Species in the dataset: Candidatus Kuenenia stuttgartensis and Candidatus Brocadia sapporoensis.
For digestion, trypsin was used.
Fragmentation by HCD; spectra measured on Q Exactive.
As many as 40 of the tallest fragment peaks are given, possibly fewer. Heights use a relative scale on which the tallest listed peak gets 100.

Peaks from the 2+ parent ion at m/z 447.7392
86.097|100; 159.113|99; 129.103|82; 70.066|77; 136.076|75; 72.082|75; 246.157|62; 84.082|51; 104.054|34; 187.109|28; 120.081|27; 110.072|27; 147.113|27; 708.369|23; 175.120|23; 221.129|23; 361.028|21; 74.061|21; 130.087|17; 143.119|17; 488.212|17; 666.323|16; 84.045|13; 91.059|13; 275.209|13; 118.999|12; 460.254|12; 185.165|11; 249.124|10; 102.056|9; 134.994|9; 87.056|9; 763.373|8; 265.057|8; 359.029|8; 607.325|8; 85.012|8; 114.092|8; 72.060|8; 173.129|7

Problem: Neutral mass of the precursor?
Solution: Take the m/z, subtract 1.00728, multiply what remains by 2, and you get 893.464 Da.

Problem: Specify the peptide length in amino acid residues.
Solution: It contains 8 residues.

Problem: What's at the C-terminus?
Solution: That is arginine (R).

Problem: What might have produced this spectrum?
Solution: SVTFVDAR 99%

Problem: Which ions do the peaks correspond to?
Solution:
| m/z | ion |
|---|---|
| 72.082 | V immonium |
| 74.061 | T immonium |
| 120.081 | F immonium |
| 159.113 | a2 |
| 175.120 | y1 |
| 187.109 | b2 |
| 246.157 | y2 |
| 460.254 | y4 |
| 607.325 | y5 |
| 708.369 | y6 |

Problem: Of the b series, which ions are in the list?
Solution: b2.

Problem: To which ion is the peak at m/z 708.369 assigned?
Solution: m/z: 708.369 | Ion: y6 | Description: the last 6 residues (TFVDAR), charge 1+